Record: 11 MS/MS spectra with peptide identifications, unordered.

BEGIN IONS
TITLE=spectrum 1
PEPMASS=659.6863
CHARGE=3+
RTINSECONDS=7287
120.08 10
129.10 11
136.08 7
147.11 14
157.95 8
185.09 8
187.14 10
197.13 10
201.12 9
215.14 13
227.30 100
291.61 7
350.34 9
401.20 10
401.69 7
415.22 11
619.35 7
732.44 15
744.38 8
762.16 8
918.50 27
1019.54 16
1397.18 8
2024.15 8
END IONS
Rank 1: LTEVDSVLTTGEIMDLIK (prob. 0.90)
Backbone bonds with an ion: 8 of 17; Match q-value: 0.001
Identified fragments: y1 +K = 147.11; y3++ +LI = 187.14; y5 +MD = 619.35; y6 +I = 732.44; y8 +GE = 918.50; y9 +T = 1019.54; b2 +LT = 215.14; b7 = 744.38; y1-H2O = 129.10; b2-H2O = 197.13; int. VDSV = 401.20; int. DSVL = 415.22

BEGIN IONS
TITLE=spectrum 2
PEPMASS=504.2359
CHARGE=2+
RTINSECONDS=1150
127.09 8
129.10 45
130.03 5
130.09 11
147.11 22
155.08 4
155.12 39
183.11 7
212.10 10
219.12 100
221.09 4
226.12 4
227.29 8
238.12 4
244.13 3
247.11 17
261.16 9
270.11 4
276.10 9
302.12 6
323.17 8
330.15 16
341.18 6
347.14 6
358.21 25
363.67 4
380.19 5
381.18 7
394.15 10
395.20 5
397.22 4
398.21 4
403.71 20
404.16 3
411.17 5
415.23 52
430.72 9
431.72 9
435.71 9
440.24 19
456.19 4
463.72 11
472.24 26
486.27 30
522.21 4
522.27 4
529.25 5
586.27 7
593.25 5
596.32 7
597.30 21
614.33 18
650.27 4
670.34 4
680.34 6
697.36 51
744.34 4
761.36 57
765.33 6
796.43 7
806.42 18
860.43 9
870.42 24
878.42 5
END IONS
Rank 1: M(+15.99)VM(+15.99)QAGPNK (prob. 0.99)
Backbone bonds with an ion: 8 of 8; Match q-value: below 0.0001
Identified fragments: y1 +K = 147.11; y2 +N = 261.16; y3 +P = 358.21; y4 +G = 415.23; y5 +A = 486.27; y6 +Q = 614.33; y7 +M(+15.99) = 761.36; y7++ = 381.18; y8 +V = 860.43; y8++ = 430.72; b2 +M(+15.99)V = 247.11; b3 +M(+15.99) = 394.15; b4 +Q = 522.21; b5 +A = 593.25; b6 +G = 650.27; y1-H2O = 129.10; y1-NH3 = 130.09; y2-NH3 = 244.13; y3-NH3 = 341.18; y4-H2O = 397.22; y4-NH3 = 398.21; y6-NH3 = 597.30; y7-CH4SO = 697.36; y7-NH3 = 744.34; y8-CH4SO = 796.43; b2-CH4SO = 183.11; b3-CH4SO = 330.15; b5-CH4SO = 529.25; b6-CH4SO = 586.27; a2 = 219.12; precursor-CH4SO++ = 472.24; int. GP-CO = 127.09; int. GP = 155.08; int. PN = 212.10; int. AGP = 226.12; int. M(+15.99)Q = 276.10; int. M(+15.99)QA = 347.14; int. M(+15.99)QAG = 404.16

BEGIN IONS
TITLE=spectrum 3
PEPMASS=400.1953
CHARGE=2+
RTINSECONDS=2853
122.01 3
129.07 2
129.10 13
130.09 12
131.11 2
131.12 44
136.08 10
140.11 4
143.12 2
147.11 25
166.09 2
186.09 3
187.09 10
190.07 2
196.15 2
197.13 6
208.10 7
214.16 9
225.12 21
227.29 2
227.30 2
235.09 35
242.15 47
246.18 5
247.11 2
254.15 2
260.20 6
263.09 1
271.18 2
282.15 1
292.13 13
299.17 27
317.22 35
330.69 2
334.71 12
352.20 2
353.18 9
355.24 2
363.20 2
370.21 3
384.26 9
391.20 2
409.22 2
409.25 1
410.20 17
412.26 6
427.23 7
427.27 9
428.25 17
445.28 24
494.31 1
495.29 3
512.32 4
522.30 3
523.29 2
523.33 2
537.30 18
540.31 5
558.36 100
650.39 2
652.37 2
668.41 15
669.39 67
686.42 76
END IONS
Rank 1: C(+45.99)IGAYVK (prob. 0.90)
Backbone bonds with an ion: 5 of 6; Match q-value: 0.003
Identified fragments: y1 +K = 147.11; y2 +V = 246.18; y3 +Y = 409.25; y5 +GA = 537.30; y6 +I = 650.39; b2 +C(+45.99)I = 263.09; y1-H2O = 129.10; y1-NH3 = 130.09; a1 = 122.01; a2 = 235.09; Y immonium = 136.08

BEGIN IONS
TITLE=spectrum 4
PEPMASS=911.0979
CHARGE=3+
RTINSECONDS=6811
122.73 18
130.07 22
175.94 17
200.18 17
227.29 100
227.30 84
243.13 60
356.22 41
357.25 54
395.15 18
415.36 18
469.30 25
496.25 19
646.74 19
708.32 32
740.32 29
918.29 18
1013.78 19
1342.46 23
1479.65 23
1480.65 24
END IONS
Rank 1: IELLIDPGTWNPM(+15.99)DEDM(+15.99)VSADPIK (prob. 0.90)
Backbone bonds with an ion: 6 of 23; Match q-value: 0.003; Source protein: Acetyl-coenzyme A carboxylase carboxyl transferase subunit beta, chloroplastic (accD, P56765); Organism: Arabidopsis thaliana
Identified fragments: y3 +PIK = 357.25; y9++ = 496.25; y13 = 1479.65; y13++ = 740.32; b2 +IE = 243.13; b3 +L = 356.22; b4 +L = 469.30; y13-CH4SO++ = 708.32; y13 13C = 1480.65

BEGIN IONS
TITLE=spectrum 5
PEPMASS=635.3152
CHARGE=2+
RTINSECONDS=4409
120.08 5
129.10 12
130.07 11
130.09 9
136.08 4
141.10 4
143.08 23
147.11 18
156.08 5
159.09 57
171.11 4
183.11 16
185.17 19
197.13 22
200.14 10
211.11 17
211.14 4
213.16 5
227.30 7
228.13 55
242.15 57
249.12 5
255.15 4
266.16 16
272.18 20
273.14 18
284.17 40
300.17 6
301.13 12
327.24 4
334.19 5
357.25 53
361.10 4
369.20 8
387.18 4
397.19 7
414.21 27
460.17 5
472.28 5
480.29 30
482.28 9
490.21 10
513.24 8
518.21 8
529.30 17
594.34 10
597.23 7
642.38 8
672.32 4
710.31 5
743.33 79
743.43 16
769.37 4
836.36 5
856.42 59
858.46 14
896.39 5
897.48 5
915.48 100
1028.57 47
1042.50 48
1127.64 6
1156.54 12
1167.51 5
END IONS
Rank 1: INWIC(+45.99)NPVHK (prob. 0.99)
Backbone bonds with an ion: 8 of 9; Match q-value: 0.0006
Identified fragments: y1 +K = 147.11; y2 +H = 284.17; y4 +PV = 480.29; y5 +N = 594.34; y6 +C(+45.99) = 743.33; y7 +I = 856.42; y8 +W = 1042.50; y9 +N = 1156.54; b2 +IN = 228.13; b3 +W = 414.21; y1-H2O = 129.10; y1-NH3 = 130.09; y2-H2O = 266.16; y8-NH3++ = 513.24; b2-NH3 = 211.11; b3-NH3 = 397.19; a2 = 200.14; int. PV = 197.13; int. WI-CO = 272.18; int. NW-CO = 273.14; int. WI = 300.17; int. NW = 301.13; int. PVH = 334.19; int. C(+45.99)NP = 361.10; int. C(+45.99)NPV = 460.17; W immonium = 159.09

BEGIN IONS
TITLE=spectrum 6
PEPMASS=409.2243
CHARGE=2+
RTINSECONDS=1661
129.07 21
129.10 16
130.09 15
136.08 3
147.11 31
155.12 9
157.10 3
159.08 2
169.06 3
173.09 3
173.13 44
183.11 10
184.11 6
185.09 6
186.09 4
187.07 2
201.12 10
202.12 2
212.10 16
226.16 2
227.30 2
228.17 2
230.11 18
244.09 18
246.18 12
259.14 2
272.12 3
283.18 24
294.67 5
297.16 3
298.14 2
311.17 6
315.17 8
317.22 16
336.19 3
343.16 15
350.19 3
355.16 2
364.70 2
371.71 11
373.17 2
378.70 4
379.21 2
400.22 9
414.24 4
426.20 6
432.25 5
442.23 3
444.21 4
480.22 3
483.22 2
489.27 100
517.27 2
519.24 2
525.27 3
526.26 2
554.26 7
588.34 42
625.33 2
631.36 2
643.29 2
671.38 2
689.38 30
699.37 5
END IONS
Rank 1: GATVGDAVK (prob. 0.99)
Backbone bonds with an ion: 7 of 8; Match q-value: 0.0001; Source protein: Mitochondrial phosphate carrier protein 3, mitochondrial (MPT3, Q9FMU6); Organism: Arabidopsis thaliana
Identified fragments: y1 +K = 147.11; y2 +V = 246.18; y3 +A = 317.22; y4 +D = 432.25; y5 +G = 489.27; y6 +V = 588.34; y6++ = 294.67; y7 +T = 689.38; b2 +GA = 129.07; b3 +T = 230.11; y1-H2O = 129.10; y1-NH3 = 130.09; y2-H2O = 228.17; y4-H2O = 414.24; y7-H2O = 671.38; y7-H2O++ = 336.19; y8-H2O++ = 371.71; b3-H2O = 212.10; b4-H2O = 311.17; b6-H2O = 483.22; b7-H2O = 554.26; a3 = 202.12; precursor-H2O++ = 400.22; int. VG = 157.10; int. DA-CO = 159.08; int. AT = 173.09; int. TV-CO = 173.13; int. TV-H2O = 183.11; int. DA = 187.07; int. TV = 201.12; int. GDA = 244.09; int. VGD = 272.12; int. VGDA = 343.16; int. TVGD = 373.17

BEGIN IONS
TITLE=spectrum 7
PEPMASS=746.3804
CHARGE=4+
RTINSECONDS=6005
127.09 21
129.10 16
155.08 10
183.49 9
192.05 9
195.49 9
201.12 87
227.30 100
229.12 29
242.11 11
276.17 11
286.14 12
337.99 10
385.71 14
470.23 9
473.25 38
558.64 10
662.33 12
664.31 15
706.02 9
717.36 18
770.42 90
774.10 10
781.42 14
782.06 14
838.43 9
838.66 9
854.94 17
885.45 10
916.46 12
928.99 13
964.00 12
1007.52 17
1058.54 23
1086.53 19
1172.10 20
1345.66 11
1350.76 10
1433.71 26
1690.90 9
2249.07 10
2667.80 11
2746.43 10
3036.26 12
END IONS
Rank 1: DLGPSGLDLTSAFFKPIHNSDPSLPSNR (prob. 0.90)
Backbone bonds with an ion: 13 of 27; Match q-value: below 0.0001
Identified fragments: y4 = 473.25; y7 +PSL = 770.42; y7++ = 385.71; y8 +D = 885.45; y10 +NS = 1086.53; y13 +PIH = 1433.71; y13++ = 717.36; y14++ +K = 781.42; y15++ +F = 854.94; y17++ +AF = 964.00; y18++ +S = 1007.52; y21++ +DLT = 1172.10; y23+++ +GL = 838.43; b2 +DL = 229.12; b3 +G = 286.14; b5 +PS = 470.23; a2 = 201.12; int. GP-CO = 127.09; int. GP = 155.08; int. GPS = 242.11; int. FK = 276.17; int. PIHNSD = 664.31

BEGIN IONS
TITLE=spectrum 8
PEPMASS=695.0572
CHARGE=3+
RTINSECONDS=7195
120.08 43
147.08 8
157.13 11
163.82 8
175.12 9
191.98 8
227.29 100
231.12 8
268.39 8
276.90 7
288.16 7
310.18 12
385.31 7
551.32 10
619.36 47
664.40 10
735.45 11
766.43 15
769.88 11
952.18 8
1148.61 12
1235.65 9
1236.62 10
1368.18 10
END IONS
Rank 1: ALPTGPVVISPDGLFPALYR (prob. 0.90)
Backbone bonds with an ion: 6 of 19; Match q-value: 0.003
Identified fragments: y1 +R = 175.12; y5 = 619.36; y5++ = 310.18; y6 +F = 766.43; y10 = 1148.61; y11 +S = 1235.65; b8 = 735.45; a2 = 157.13; int. PTGPVV = 551.32; F immonium = 120.08

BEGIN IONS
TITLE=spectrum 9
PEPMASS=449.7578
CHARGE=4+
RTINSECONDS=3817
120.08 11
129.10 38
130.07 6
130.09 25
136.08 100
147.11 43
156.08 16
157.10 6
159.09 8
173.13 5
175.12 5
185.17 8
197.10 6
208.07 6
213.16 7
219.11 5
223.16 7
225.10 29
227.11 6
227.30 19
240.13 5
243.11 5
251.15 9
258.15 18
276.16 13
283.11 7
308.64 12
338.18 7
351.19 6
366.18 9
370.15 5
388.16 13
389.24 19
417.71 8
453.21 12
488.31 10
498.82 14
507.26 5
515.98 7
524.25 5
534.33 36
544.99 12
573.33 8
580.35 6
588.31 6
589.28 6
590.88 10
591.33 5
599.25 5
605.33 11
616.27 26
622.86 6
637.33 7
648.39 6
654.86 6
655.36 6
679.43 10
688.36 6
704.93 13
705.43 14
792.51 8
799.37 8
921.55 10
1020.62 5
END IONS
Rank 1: YSHLDIAGRPVVVLEK (prob. 0.99)
Backbone bonds with an ion: 13 of 15; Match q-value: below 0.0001
Identified fragments: y1 +K = 147.11; y2 +E = 276.16; y3 +L = 389.24; y4 +V = 488.31; y9++ = 498.82; y10++ +A = 534.33; y11++ +I = 590.88; y12++ +D = 648.39; y13++ +L = 704.93; y14+++ +H = 515.98; y15+++ +S = 544.99; b3 +YSH = 388.16; b5 +LD = 616.27; b5++ = 308.64; b9++ = 507.26; b11++ +PV = 605.33; b12++ +V = 654.86; y1-H2O = 129.10; y1-NH3 = 130.09; y2-H2O = 258.15; b3-H2O = 370.15; int. VL-CO = 185.17; int. SH-CO = 197.10; int. VL = 213.16; int. HL-CO = 223.16; int. SH = 225.10; int. HL = 251.15; int. SHL = 338.18; int. HLD = 366.18; int. SHLD = 453.21; Y immonium = 136.08; b12++ 13C = 655.36; y13++ 13C = 705.43

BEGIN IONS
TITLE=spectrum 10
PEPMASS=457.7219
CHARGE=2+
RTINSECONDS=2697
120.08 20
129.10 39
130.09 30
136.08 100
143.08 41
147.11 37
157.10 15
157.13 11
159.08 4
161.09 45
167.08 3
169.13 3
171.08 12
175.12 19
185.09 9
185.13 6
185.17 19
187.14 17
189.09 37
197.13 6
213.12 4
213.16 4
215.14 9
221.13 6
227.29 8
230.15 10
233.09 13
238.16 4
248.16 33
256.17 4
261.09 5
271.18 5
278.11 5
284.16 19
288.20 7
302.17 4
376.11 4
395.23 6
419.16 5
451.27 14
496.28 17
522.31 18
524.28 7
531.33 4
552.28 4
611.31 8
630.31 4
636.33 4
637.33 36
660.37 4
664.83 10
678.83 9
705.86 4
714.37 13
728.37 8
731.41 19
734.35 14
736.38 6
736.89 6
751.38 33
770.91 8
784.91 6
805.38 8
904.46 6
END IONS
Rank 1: YNDAYLR (prob. 0.99)
Backbone bonds with an ion: 6 of 6; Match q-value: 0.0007
Identified fragments: y1 +R = 175.12; y2 +L = 288.20; y3 +Y = 451.27; y4 +A = 522.31; y5 +D = 637.33; y6 +N = 751.38; b2 +YN = 278.11; y2-NH3 = 271.18; y6-NH3 = 734.35; b2-NH3 = 261.09; b3-NH3 = 376.11; Y immonium = 136.08

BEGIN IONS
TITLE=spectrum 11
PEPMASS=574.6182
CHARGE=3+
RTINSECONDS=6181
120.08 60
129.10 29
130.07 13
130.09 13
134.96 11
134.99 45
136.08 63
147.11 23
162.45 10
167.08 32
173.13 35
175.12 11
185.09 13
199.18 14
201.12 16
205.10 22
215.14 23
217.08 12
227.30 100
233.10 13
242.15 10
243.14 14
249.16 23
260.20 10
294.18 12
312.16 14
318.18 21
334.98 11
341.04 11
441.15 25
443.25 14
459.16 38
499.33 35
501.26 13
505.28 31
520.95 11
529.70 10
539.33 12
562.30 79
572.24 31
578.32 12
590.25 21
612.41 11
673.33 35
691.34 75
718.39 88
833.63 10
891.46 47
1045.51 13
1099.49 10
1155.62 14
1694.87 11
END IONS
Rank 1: EMDTLLQSIEGPGGFK (prob. 0.90)
Backbone bonds with an ion: 7 of 15; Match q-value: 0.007
Identified fragments: y1 +K = 147.11; y2 +F = 294.18; y5 +PGG = 505.28; y6 +G = 562.30; y7 +E = 691.34; y9 +SI = 891.46; b5 = 590.25; y1-H2O = 129.10; y1-NH3 = 130.09; y7-H2O = 673.33; y10-H2O++ = 501.26; b4-H2O = 459.16; b5-H2O = 572.24; a2 = 233.10; int. DTLL = 443.25; F immonium = 120.08

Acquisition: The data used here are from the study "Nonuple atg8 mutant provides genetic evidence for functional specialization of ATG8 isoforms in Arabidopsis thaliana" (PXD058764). The sample was sourced from Arabidopsis thaliana. The sample: strain: Col-0; material: seedlings, 7-day-old; extract: streptavidin pull-down of biotinylated proteins, on-bead trypsin digest. Digestion enzyme: trypsin. Run on Orbitrap Exploris 480, fragmented with HCD.